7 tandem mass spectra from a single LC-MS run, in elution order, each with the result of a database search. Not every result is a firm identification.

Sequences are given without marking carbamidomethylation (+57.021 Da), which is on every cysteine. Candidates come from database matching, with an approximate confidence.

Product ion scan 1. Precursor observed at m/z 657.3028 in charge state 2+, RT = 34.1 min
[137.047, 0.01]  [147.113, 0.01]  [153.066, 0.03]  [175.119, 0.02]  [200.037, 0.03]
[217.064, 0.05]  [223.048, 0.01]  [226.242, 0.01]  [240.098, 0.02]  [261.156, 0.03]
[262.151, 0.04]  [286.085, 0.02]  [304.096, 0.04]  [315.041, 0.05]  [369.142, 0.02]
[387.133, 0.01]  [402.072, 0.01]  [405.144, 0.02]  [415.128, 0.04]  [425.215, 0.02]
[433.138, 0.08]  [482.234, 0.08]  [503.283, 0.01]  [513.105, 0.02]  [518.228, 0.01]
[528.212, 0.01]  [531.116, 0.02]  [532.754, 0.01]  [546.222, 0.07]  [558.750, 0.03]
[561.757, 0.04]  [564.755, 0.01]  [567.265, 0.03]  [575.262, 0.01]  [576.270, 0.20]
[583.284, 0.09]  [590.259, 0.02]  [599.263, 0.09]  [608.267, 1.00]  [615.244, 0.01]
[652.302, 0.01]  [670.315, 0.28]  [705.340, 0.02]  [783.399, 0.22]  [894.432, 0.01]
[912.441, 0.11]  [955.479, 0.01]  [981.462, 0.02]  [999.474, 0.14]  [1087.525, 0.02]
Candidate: KAES(ph)ISDLENK, 0.80 / KAESIS(ph)DLENK, 0.05
Too few site-determining ions to place the modification firmly.
Peak labels (first sequence): y1+ +K (147.113), y2+ +N (261.156), y4+ +LE (503.283), y6+ +SD (705.340), y10-H3PO4+ (1087.525), b9-H3PO4+ (955.479), b9-H2O++ (518.228)

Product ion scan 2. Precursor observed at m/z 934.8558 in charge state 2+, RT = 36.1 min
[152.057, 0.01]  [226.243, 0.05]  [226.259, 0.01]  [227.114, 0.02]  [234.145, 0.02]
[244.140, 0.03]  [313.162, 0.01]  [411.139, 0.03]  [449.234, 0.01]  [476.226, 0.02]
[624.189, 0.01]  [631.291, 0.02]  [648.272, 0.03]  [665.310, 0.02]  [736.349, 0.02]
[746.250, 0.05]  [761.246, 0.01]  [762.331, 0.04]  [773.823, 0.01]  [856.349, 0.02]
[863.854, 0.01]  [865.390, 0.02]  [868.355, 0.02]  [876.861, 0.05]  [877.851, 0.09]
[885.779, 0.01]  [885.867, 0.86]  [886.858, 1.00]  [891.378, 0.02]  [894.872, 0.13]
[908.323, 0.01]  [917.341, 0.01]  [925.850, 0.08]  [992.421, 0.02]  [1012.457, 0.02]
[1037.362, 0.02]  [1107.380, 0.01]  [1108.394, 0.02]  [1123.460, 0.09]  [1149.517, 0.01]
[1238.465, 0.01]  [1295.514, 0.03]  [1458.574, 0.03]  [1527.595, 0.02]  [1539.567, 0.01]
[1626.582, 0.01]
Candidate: SRS(ph)YGDMTEMGGGGGGGGR, 0.98
Elemental formula: C68H110N25O31PS2; Calculated monoisotopic mass: 1867.6979 Da
Peak labels: y9+ (631.291), y10+ +M (762.331), y11+ +E (891.378), y12+ +T (992.421), y13+ +M (1123.460), y15+ +GD (1295.514), y16+ +Y (1458.574), b2+ +SR (244.140), b3+ +S(ph) (411.139), b6+ +YGD (746.250), b9+ +MTE (1107.380), y17-H3PO4+ (1527.595), b2-NH3+ (227.114), b3-H3PO4+ (313.162), b4-H3PO4+ (476.226), b6-H3PO4+ (648.272), precursor-H3PO4++ (885.867), precursor-H2O++ (925.850)

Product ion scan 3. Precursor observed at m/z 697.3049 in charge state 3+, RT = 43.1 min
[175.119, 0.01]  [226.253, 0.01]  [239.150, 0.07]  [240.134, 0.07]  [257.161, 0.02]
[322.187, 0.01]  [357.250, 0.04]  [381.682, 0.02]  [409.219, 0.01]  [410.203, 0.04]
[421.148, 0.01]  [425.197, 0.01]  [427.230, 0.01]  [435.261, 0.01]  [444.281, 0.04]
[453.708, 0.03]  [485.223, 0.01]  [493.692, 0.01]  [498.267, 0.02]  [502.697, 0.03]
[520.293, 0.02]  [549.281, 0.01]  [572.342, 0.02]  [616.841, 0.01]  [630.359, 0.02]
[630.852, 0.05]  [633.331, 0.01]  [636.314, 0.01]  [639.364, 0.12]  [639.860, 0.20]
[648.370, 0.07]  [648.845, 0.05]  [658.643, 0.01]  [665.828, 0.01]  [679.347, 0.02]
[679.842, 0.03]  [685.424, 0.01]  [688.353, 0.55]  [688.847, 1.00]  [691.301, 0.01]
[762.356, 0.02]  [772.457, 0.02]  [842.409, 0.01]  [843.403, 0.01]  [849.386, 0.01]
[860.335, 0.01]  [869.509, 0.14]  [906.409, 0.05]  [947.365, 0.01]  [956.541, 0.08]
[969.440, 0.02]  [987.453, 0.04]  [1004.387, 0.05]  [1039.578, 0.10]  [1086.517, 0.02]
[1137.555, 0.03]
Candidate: LGGGGGVSSGGGSGVGSGS(ph)SNM(ox)LR, 0.80 / LGGGGGVSSGGGSGVGSGSS(ph)NM(ox)LR, 0.05
Too few site-determining ions to place the modification firmly.
Peak labels (first sequence): y1+ +R (175.119), y4+ +NM(ox)L (549.281), y5+ +S (636.314), y7+ +GS(ph) (860.335), y8+ +S (947.365), y9+ +G (1004.387), y9++ (502.697), b7+ (498.267), b12+ (843.403), b14+ +SG (987.453), b15+ +V (1086.517), y7-H3PO4+ (762.356), y7-H3PO4++ (381.682), y8-H3PO4+ (849.386), y8-H3PO4++ (425.197), y9-H3PO4+ (906.409), y9-H3PO4++ (453.708), y9-H2O++ (493.692), b14-H2O+ (969.440), precursor-H2O+++ (691.301)

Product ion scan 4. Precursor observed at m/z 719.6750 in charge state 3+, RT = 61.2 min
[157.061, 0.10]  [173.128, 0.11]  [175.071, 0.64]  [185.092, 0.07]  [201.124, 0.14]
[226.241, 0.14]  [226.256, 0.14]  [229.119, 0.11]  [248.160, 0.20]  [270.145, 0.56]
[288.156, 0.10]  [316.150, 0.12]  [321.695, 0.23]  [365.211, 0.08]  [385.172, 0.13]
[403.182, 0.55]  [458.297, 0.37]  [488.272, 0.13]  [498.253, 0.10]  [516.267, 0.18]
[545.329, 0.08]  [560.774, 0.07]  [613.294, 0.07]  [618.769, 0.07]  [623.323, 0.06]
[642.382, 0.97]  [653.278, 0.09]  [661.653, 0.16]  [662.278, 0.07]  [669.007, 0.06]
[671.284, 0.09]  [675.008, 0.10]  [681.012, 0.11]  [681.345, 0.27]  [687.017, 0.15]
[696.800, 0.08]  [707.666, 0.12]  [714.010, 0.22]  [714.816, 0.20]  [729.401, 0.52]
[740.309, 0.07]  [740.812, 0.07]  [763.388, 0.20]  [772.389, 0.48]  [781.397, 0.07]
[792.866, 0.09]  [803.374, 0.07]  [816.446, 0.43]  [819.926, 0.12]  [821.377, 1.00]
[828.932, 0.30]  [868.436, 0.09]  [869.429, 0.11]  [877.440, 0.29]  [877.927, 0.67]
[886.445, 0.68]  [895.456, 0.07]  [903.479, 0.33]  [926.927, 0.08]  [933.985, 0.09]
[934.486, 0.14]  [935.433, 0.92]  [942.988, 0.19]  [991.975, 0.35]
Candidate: SSLDLGRPS(ph)SSSSSSPSPLTK, 0.35 / SSLDLGRPSS(ph)SSSSSPSPLTK, 0.30 / SSLDLGRPSSS(ph)SSSSPSPLTK, 0.20 / SSLDLGRPSSSS(ph)SSSPSPLTK, 0.10
Too few site-determining ions to place the modification firmly.
Peak labels (first sequence): y2+ +TK (248.160), y4+ +PL (458.297), y5+ +S (545.329), y6+ +P (642.382), y6++ (321.695), y7++ +S (365.211), y8+ +S (816.446), y9+ +S (903.479), y15++ (792.866), y16++ +G (821.377), y17++ +L (877.927), y18++ +D (935.433), y19++ +L (991.975), y19+++ (661.653), b2+ +SS (175.071), b3+ +L (288.156), b4+ +D (403.182), b5+ +L (516.267), b13++ (671.284), y9-NH3+ (886.445), y16-H3PO4++ (772.389), y17-H3PO4++ (828.932), y18-NH3++ (926.927), y19-H3PO4++ (942.988), b2-H2O+ (157.061), b3-H2O+ (270.145), b4-H2O+ (385.172), b5-H2O+ (498.253), b9-H3PO4+ (895.456), b12-H2O++ (618.769), b13-H2O++ (662.278), a5+ (488.272), precursor-H3PO4+++ (687.017), int SL-CO (173.128), int SP (185.092), int SL (201.124), int LD (229.119), int SLD (316.150)

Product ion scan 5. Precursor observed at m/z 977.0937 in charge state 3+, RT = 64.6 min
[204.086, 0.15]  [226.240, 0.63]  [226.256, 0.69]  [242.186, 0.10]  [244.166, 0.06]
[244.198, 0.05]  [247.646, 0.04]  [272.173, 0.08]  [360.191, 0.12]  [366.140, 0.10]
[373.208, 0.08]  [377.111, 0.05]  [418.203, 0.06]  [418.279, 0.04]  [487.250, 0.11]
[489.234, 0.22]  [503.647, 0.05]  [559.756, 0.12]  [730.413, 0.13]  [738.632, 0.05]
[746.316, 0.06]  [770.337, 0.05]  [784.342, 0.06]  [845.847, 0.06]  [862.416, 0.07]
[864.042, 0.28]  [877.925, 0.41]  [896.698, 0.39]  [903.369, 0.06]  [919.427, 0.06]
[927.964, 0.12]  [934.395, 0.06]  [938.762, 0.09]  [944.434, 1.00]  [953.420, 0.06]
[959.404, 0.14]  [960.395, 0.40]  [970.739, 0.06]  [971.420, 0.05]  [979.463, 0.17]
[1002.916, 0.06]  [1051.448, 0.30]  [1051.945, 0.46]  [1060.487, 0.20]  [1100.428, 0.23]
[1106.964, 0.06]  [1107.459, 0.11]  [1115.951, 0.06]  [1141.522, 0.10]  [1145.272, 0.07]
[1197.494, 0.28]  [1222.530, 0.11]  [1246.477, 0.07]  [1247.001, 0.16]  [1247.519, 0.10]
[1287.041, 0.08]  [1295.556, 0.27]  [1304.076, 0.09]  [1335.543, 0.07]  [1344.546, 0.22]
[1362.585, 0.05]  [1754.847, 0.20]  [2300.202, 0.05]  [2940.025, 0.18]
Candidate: KLPVYEPSLS(ph)EDEEDSGSERDNPEK, 0.80 / KLPVYEPS(ph)LSEDEEDSGSERDNPEK, 0.10
Too few site-determining ions to place the modification firmly.
Peak labels (first sequence): y3+ +PEK (373.208), y4+ +N (487.250), y10++ (559.756), y12+ +ED (1362.585), y13++ +E (746.316), y19++ (1100.428), y21++ +YE (1246.477), y23++ +PV (1344.546), y23+++ (896.698), y24+++ +L (934.395), b2+ +KL (242.186), b6+ (730.413), b13++ (784.342), y17-H3PO4++ (959.404), y18-H3PO4++ (1002.916), y19-H3PO4++ (1051.448), y21-H3PO4++ (1197.494), y23-H3PO4++ (1295.556), y23-H2O++ (1335.543), precursor-H3PO4+++ (944.434), precursor-NH3+++ (971.420), int PVY (360.191), int PVYE (489.234), y19-H3PO4++ isotope (1051.945)

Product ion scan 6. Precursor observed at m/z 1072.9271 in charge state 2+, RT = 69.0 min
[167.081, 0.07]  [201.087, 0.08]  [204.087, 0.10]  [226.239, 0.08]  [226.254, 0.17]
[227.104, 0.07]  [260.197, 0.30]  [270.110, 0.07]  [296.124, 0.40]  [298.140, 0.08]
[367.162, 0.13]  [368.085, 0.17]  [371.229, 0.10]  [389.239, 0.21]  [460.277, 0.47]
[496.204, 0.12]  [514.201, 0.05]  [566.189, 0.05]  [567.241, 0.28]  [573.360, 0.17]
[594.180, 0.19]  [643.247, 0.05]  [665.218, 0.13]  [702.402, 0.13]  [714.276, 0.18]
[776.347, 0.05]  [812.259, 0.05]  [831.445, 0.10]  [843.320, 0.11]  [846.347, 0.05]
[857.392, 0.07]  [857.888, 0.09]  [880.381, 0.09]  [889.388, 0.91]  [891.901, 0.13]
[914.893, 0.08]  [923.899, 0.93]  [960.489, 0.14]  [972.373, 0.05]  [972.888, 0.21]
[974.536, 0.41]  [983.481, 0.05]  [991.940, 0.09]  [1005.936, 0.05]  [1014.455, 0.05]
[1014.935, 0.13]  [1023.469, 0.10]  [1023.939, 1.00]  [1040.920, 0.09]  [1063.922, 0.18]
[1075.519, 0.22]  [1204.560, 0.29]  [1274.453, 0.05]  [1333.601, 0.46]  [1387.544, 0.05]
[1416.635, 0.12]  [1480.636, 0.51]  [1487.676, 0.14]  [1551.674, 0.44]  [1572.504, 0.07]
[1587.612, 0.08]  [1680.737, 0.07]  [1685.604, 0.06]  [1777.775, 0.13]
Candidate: AES(ph)PEAM(ox)EEDEEEIAEIK, 0.99
Elemental formula: C84H134N19O42PS; Calculated monoisotopic mass: 2143.8392 Da
Peak labels: y2+ +IK (260.197), y3+ +E (389.239), y4+ +A (460.277), y5+ +I (573.360), y6+ +E (702.402), y7+ +E (831.445), y8+ +E (960.489), y9+ +D (1075.519), y10+ +E (1204.560), y11+ +E (1333.601), y12+ +M(ox) (1480.636), y13+ +A (1551.674), y13++ (776.347), y15+ +PE (1777.775), y15++ (889.388), y16++ +S(ph) (972.888), b2+ +AE (201.087), b3+ +S(ph) (368.085), b5+ +PE (594.180), b6+ +A (665.218), b7+ +M(ox) (812.259), b13+ (1572.504), y3-H2O+ (371.229), y12-CH4SO+ (1416.635), y13-CH4SO+ (1487.676), y15-CH4SO++ (857.392), y15-H2O++ (880.381), y16-H3PO4++ (923.899), b3-H3PO4+ (270.110), b4-H3PO4+ (367.162), b5-H3PO4+ (496.204), b6-H3PO4+ (567.241), b7-H3PO4+ (714.276), b8-H3PO4+ (843.320), b14-H3PO4+ (1587.612), a5+ (566.189), precursor-H3PO4++ (1023.939), precursor-H2O++ (1063.922), int PE (227.104), int PEA (298.140), y15-CH4SO++ isotope (857.888)

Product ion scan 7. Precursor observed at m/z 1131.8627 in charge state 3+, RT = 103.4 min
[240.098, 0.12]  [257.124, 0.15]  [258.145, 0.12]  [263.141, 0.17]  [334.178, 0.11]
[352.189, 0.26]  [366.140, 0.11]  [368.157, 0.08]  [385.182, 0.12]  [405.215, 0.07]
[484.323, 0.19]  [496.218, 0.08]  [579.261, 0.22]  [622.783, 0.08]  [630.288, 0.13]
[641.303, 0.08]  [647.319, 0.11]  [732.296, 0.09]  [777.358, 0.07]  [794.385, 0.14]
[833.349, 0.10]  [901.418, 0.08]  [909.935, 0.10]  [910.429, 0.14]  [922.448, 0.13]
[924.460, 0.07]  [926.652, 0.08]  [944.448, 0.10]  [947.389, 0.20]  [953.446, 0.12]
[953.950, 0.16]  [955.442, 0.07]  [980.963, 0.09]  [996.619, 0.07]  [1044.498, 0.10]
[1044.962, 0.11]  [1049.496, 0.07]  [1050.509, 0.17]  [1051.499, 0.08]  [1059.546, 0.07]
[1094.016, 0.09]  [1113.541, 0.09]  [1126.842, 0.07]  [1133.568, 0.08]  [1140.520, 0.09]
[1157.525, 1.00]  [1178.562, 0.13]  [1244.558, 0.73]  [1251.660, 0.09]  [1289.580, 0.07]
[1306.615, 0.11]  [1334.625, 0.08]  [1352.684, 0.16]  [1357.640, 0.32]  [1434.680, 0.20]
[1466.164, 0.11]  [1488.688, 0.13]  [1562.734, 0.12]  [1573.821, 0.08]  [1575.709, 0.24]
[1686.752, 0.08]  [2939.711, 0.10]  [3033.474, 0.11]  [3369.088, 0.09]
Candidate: SAVFNQFQQQQQQQQSMLSPINTSFSS(ph)PK, 0.75 / SAVFNQFQQQQQQQQSMLSPINTSFS(ph)SPK, 0.15 / SAVFNQFQQQQQQQQSMLSPINTS(ph)FSSPK, 0.10
Too few site-determining ions to place the modification firmly.
Peak labels (first sequence): y6+ (732.296), y7+ +T (833.349), y8+ +N (947.389), y10+ +PI (1157.525), y10++ (579.261), y11+ +S (1244.558), y11++ (622.783), y12+ +L (1357.640), y13+ +M (1488.688), y14+ +S (1575.709), y18++ (1044.498), b3+ +SAV (258.145), b4+ +F (405.215), b6+ +NQ (647.319), b7+ +F (794.385), b8+ +Q (922.448), b9+ +Q (1050.509), b10+ +Q (1178.562), b11+ +Q (1306.615), b12+ +Q (1434.680), b13+ +Q (1562.734), y10-H3PO4+ (1059.546), y10-NH3+ (1140.520), y15-NH3+ (1686.752), b6-NH3+ (630.288), b7-NH3+ (777.358), b11-NH3+ (1289.580), int QQ (257.124), int QQQ (385.182)

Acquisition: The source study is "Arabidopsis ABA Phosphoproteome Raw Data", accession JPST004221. The origin of the sample is Arabidopsis thaliana. Recorded for this sample: strain: Col-0; genotype: wild type; material: root; treatment: abscisic acid (ABA); dose: 50 µM; time: 0 min; extract: phosphopeptide enrichment (HAMMOC). Proteins were cut into peptides with trypsin. Instrument: Q Exactive; fragmentation: HCD.